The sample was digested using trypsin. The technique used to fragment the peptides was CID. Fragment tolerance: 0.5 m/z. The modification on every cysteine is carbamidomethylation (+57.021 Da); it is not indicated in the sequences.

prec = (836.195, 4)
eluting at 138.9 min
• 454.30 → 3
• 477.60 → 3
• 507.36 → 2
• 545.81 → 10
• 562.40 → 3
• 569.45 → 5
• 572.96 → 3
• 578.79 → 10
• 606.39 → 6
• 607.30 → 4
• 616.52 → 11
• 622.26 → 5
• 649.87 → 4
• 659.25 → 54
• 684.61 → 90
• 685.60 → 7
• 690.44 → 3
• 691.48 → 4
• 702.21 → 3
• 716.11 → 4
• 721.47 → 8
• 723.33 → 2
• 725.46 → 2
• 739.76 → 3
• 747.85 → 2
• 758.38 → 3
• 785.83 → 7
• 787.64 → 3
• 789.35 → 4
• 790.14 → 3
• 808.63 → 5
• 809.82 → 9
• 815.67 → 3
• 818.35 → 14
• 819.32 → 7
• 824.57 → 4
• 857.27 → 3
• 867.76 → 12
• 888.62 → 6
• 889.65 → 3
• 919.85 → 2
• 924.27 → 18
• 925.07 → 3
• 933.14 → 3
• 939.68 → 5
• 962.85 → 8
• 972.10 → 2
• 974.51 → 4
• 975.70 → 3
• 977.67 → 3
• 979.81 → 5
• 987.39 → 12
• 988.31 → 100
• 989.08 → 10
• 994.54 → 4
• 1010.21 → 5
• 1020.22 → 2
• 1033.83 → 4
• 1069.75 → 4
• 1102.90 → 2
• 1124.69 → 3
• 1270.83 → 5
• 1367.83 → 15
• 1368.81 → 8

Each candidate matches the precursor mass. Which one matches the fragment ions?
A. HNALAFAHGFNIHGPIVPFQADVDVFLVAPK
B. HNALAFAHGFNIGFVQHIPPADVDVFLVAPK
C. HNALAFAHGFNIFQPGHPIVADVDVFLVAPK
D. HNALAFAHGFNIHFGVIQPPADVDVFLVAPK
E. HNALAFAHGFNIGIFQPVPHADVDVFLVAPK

D; HNALAFAHGFNIHFGVIQPPADVDVFLVAPK. Count the b and y ions that match: 18 for A, 23 for B, 17 for C, 29 for D and 17 for E.

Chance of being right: 98%
Peak labels: y8 = 888.62, y12 = 1270.83, y13 = 1367.83, y13(2+) = 684.61, y20(3+) = 721.47, b5 = 507.36, b7 = 725.46, b15(2+) = 818.35, b15(3+) = 545.81, b16(2+) = 867.76, b16(3+) = 578.79, b17(2+) = 924.27, b17(3+) = 616.52, b18(2+) = 988.31, b18(3+) = 659.25, y8 13C = 889.65, y13 13C = 1368.81